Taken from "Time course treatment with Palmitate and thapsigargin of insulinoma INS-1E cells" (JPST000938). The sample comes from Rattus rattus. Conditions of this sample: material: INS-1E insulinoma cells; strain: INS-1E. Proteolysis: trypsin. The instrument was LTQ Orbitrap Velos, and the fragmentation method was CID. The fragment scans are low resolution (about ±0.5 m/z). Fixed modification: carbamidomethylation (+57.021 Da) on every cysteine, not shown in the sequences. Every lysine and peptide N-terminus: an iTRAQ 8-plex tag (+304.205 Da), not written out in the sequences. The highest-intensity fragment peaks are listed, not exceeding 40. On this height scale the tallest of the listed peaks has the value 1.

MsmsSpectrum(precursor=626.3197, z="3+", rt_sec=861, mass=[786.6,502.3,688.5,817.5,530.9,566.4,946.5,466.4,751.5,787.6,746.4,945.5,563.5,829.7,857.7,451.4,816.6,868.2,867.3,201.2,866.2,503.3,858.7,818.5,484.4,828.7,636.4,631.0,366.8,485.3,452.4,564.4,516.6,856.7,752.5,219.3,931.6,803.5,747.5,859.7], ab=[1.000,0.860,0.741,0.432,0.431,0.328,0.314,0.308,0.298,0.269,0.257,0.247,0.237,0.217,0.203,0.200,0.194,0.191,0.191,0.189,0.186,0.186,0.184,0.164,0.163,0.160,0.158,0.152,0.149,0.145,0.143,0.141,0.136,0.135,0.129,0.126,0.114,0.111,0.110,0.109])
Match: ARAEAQEAEDQQAR (confidence 99%)
Modified residues: only the fixed ones | Molecular formula: C68[13C]7H125N26[15N]O29 | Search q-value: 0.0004 | Protein match: ProSAAS (Pcsk1n, Q9QXU9) | Position in protein: 91-104
Fragment assignments: 366.8 -> b(4)^2+ | 466.4 -> b(6)^2+ | 484.4 -> y(4)-18 | 502.3 -> y(4) | 503.3 -> y(4) isotope | 530.9 -> b(7)^2+ | 566.4 -> b(8)^2+ | 631.0 -> b(9)^2+ | 688.5 -> b(10)^2+ | 746.4 -> y(6) | 747.5 -> y(6) isotope | 751.5 -> y(13)^2+ | 803.5 -> b(5) | 816.6 -> b(12)^2+ | 817.5 -> y(7) | 818.5 -> y(7) isotope | 931.6 -> b(6) | 946.5 -> y(8)